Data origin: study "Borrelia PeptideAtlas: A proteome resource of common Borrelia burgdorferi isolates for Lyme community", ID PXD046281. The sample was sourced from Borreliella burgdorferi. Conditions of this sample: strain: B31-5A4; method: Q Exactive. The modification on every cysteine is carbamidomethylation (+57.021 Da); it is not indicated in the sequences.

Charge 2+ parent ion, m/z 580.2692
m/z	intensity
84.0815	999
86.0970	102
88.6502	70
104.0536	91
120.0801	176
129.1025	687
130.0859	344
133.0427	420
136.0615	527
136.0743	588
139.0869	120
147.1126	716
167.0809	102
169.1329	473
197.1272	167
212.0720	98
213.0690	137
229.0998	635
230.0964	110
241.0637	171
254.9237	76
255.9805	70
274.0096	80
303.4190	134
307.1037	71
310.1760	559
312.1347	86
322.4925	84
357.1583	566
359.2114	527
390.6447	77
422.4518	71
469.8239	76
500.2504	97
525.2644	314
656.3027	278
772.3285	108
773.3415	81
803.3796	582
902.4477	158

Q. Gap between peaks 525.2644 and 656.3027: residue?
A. The separation is 131.0383, consistent with methionine (M) at residue mass 131.0405.

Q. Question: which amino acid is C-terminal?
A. The residue is lysine (K).

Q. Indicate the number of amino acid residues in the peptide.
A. Residue count: 10.

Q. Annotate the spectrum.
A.
m/z 84.08: imm(K-NH3)
m/z 104.05: imm(M)
m/z 120.08: imm(F)
m/z 129.10: y1-H2O
m/z 130.09: y1-NH3
m/z 133.04: a1
m/z 136.07: imm(Y)
m/z 147.11: y1
m/z 169.13: int(PV-CO)
m/z 197.13: int(PV)
m/z 230.10: a2
m/z 310.18: y2
m/z 357.16: b3
m/z 500.25: y9^2+
m/z 525.26: y5
m/z 656.30: y6
m/z 803.38: y7
m/z 902.45: y8

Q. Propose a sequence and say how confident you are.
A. CPVFMGSAYK (99%)

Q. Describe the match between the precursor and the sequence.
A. With a calculated m/z of 580.2674, the error comes to +3.2 ppm.

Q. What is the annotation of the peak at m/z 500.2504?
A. m/z 500.2504, ion y9^2+, the last 9 residues (PVFMGSAYK), charge 2+.

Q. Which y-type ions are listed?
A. y1, y2, y5, y6, y7, y8 and y9.